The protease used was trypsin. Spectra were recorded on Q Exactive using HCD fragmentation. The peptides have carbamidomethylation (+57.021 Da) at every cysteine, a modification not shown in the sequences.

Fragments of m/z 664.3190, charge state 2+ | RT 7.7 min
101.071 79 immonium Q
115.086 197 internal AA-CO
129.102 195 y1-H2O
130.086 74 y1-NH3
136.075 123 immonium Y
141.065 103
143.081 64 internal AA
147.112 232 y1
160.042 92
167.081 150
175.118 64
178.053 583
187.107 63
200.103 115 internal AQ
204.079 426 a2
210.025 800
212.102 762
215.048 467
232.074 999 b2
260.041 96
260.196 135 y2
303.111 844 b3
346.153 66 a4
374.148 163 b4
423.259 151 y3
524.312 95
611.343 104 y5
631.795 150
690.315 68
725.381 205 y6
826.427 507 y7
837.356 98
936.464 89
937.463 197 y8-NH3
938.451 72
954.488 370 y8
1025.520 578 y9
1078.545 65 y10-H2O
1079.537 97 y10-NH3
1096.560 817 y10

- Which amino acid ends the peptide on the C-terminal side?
  Lysine, written K.

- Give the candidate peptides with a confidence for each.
  ACAAQTNSTYLK
Assignment confidence: high, 99%

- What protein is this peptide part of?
  26S proteasome regulatory subunit 6A homolog (psmC3, Q54PN7, Dictyostelium discoideum), residues 221 to 232.

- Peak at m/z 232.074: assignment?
  Ion b2 is the peak at m/z 232.074: the first 2 residues (AC), charge 1+.